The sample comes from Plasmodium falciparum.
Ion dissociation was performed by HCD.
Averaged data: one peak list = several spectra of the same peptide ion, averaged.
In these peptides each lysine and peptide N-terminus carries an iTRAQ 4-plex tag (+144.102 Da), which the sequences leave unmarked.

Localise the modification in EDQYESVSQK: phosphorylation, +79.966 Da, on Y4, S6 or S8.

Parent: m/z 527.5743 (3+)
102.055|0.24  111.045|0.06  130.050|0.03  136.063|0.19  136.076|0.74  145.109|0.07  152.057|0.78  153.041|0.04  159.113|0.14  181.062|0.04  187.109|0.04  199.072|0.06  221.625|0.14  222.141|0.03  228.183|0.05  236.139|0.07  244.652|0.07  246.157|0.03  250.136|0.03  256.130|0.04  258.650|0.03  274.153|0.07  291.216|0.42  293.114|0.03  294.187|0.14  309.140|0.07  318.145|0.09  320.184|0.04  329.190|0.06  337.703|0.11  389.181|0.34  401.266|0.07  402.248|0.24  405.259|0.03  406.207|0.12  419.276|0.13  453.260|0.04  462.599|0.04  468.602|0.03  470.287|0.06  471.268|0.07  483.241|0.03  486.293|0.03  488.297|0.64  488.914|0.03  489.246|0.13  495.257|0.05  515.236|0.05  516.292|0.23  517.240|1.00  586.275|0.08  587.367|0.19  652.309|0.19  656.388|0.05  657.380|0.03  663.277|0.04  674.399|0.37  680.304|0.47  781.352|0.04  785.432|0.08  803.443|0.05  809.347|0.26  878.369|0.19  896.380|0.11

The residue carrying it is S8: EDQYESVS(ph)QK. There is a fit between y3 at 586.275 and b6 at 896.380 and S8, and none between y3 at 586.275 and b6 at 896.380 and S6. b4 at 680.304, b5 at 809.347 and b6 at 896.380 can be explained by S8 but not by Y4.

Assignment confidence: high, 99%
Labelled peaks: imm. E = 102.055; imm. Y = 136.076; tag ion = 145.109; int. SV-28 = 159.113; int. SV = 187.109; y3-98^2 = 244.652; a1 = 246.157; b1 = 274.153; y1 = 291.216; int. YE = 293.114; y4-98^2 = 294.187; y5-98^2 = 337.703; b2 = 389.181; y2-18 = 401.266; y2-17 = 402.248; y2 = 419.276; y3-98 = 488.297; a3 = 489.246; b3 = 517.240; y3 = 586.275; y4-98 = 587.367; a4 = 652.309; b4-17 = 663.277; y5-98 = 674.399; b4 = 680.304; a5 = 781.352; y6-98 = 803.443; b5 = 809.347; b6-18 = 878.369; b6 = 896.380